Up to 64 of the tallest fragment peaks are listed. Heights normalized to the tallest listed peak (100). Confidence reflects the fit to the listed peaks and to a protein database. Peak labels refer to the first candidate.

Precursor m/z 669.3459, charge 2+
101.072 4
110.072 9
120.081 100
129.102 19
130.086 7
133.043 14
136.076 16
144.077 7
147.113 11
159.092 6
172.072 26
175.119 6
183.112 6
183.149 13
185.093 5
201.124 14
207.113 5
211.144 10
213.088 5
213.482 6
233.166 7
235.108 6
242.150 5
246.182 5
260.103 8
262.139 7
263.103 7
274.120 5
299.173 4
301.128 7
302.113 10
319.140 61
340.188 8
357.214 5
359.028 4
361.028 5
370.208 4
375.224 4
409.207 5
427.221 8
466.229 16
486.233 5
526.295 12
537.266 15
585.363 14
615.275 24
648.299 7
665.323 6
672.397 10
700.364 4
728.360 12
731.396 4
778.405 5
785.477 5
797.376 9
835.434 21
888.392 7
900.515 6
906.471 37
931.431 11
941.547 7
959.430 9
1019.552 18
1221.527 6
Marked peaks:
| m/z | ion |
|---|---|
| 147.113 | y1 |
| 262.139 | y2 |
| 409.207 | y3 |
| 466.229 | y4 |
| 537.266 | y5 |
| 665.323 | y6 |
| 778.405 | y7 |
| 835.434 | y8 |
| 906.471 | y9 |
| 1019.552 | y10 |
| 172.072 | b2 |
| 319.140 | b3 |
| 129.102 | y1-H2O |
| 130.086 | y1-NH3 |
| 648.299 | y6-NH3 |
| 301.128 | b3-H2O |
| 302.113 | b3-NH3 |
| 486.233 | b5-NH3 |
| 144.077 | a2 |
| 235.108 | int(FD-CO) |
| 242.150 | int(IQ) |
| 263.103 | int(FD) |
| 299.173 | int(GIQ) |
| 370.208 | int(AGIQ) |
| 101.072 | immonium Q |
| 120.081 | immonium F |
Peptide: NGFIAGIQAGFDK (99%)
Modifications: none; Backbone bonds with an ion: 11 of 12; From protein: Uncharacterized protein (DPMN_165469, A0A9D4EVD6); Protein's organism: Dreissena polymorpha

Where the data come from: Derived from Dreissena polymorpha. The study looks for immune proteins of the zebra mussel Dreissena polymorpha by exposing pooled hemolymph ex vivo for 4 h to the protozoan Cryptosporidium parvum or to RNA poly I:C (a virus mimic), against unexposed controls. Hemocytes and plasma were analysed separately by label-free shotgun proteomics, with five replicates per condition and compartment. Peptides were produced with trypsin as the protease. The instrument used was Q Exactive HF.